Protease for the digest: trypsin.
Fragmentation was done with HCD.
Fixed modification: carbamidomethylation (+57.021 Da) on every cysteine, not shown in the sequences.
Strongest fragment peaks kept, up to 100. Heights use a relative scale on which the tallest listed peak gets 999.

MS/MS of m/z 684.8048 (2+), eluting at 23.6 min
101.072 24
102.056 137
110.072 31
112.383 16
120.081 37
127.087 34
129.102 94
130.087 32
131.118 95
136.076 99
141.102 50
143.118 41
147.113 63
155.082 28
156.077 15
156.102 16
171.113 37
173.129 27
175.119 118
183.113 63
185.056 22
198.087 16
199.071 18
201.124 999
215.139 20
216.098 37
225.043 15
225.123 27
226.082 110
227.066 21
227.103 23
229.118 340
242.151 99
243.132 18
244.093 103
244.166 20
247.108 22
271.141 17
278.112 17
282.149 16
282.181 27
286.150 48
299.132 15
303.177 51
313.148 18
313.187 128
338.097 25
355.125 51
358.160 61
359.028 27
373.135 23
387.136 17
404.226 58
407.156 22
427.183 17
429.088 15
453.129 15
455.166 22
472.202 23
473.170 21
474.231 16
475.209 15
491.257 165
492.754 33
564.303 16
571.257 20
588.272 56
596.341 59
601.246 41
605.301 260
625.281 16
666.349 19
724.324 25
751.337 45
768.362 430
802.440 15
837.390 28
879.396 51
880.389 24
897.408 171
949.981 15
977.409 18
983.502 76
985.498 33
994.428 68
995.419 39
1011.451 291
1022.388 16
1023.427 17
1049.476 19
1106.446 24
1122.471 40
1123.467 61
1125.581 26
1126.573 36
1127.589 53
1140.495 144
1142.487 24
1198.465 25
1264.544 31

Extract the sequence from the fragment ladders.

With a charge of 2+, the precursor at m/z 684.8048 amounts to 1367.595 Da as a neutral molecule.

With water plus a proton (19.018) as the starting point, the y ladder from the C-terminus reads:
y1 175.119: +156.101 = R
y2 303.177: +128.058 = Q
y3 404.226: +101.049 = T
y4 491.257: +87.031 = S
y5 605.301: +114.044 = N
y6 768.362: +163.061 = Y
y7 897.408: +129.046 = E
y8 1011.451: +114.043 = N
y9 1140.495: +129.044 = E
Difference between MH+ and the last y ion: 228.11 = a gap (could be D + L/I, or E + V, or M + P, in either order)

Reading from the N-terminal end, the b series starts at a proton (1.007):
b2 229.118: +228.111 = a gap (could be D + L/I, or E + V, or M + P, in either order)
b3 358.160: +129.042 = E
b4 472.202: +114.042 = N
b5 601.246: +129.044 = E

That gives [228.111 Da]ENEYNSTQR; these steps do not settle the rest.

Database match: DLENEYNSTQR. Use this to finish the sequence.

- DL: calculated 228.111, observed 228.111
The peptide's calculated mass is 1367.595 Da.

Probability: 99%
Fragment assignments:
ion	m/z
imm. Q	101.072
imm. E	102.056
imm. Y	136.076
y1	175.119
a2	201.124
int. LE-CO	215.139
int. EN-CO	216.098
int. LE-H2O	225.123
int. EN-H2O	226.082
b2	229.118
int. LE	243.132
int. EN	244.093
int. YN	278.112
y2-NH3	286.150
y2	303.177
int. ENE-H2O	355.125
b3	358.160
int. ENE	373.135
y3	404.226
int. NEY	407.156
b4	472.202
y4-NH3	474.231
y4	491.257
y5-NH3	588.272
b5	601.246
y5	605.301
y6-NH3	751.337
y6	768.362
y7-H2O	879.396
y7-NH3	880.389
y7	897.408
y8-NH3	994.428
y8	1011.451
y9-H2O	1122.471
y9-NH3	1123.467
y9	1140.495